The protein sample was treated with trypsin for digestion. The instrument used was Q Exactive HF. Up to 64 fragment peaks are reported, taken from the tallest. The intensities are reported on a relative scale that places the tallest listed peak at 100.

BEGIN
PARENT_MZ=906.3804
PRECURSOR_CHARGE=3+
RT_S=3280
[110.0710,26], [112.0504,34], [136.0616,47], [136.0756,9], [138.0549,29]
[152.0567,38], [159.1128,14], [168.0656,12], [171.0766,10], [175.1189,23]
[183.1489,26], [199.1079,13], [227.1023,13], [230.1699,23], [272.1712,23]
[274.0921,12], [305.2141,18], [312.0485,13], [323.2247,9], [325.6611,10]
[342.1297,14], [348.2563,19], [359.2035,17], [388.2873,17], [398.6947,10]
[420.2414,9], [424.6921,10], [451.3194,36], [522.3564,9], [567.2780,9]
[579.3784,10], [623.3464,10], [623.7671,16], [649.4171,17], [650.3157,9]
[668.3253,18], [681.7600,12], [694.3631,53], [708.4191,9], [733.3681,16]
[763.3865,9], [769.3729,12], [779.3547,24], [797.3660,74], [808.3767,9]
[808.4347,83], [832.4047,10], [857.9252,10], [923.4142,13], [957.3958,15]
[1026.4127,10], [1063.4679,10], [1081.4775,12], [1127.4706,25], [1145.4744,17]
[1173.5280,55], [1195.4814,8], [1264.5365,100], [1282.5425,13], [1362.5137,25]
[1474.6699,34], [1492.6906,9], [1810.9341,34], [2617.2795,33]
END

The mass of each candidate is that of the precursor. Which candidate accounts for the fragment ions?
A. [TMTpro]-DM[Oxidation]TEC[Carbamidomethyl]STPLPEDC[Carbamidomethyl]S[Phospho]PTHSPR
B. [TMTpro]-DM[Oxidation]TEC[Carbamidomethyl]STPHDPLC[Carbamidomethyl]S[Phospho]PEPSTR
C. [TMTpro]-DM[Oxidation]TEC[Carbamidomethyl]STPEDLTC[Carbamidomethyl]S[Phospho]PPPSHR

Chosen: A ([TMTpro]-DM[Oxidation]TEC[Carbamidomethyl]STPLPEDC[Carbamidomethyl]S[Phospho]PTHSPR). Matched b and y ions: 12 for A, 7 for B and 7 for C.

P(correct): 0.99
Peak labels:
175.1189,y1
272.1712,y2
359.2035,y3
694.3631,y6
1362.5137,y11
681.7600,y11^2
420.2414,b1
567.2780,b2
668.3253,b3
797.3660,b4
957.3958,b5
1145.4744,b7
763.3865,y7-98
923.4142,y8-98
1264.5365,y11-98
1474.6699,y13-98
650.3157,b3-18
733.3681,b4-64
779.3547,b4-18
1026.4127,b6-18
1081.4775,b7-64
1127.4706,b7-18
769.3729,a4
342.1297,internal PED
110.0710,H immonium
305.2141,tag ion